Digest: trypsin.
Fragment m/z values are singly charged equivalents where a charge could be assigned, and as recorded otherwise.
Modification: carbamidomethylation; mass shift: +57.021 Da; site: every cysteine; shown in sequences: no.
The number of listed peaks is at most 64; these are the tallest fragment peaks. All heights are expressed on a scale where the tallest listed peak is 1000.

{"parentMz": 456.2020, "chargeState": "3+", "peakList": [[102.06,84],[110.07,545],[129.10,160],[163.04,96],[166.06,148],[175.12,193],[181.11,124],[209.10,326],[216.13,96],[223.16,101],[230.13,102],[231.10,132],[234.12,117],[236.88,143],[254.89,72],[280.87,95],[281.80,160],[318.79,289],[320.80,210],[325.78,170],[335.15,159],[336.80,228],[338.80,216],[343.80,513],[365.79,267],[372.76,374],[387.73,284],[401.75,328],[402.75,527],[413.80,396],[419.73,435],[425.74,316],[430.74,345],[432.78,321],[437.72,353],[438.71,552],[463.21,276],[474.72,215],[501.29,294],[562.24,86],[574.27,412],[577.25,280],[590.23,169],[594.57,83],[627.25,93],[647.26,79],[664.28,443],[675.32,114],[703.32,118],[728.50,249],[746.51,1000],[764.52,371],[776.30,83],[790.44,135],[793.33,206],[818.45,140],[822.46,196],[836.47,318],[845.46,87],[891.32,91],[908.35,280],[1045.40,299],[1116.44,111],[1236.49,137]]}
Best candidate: LHAHDESNQCR
ID confidence: near certain, 99%
PTMs: only the fixed ones | Calculated mass: 1365.5844 Da | Precursor error: -0.2 ppm | Matched intensity: 27% | Bonds covered: 10 of 10 | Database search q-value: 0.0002 | Observed mass: 1365.584 Da | Order taken from the database: none
Identified fragments:
102.06 → imm E
110.07 → imm H
175.12 → y1
223.16 → a2
230.13 → b4++
335.15 → y2
463.21 → y3
574.27 → b5
577.25 → y4
627.25 → y10++
647.26 → y5-NH3
664.28 → y5
675.32 → a6
703.32 → b6
776.30 → y6-NH3
793.33 → y6
891.32 → y7-NH3
908.35 → y7
1045.40 → y8
1116.44 → y9
1236.49 → y10-NH3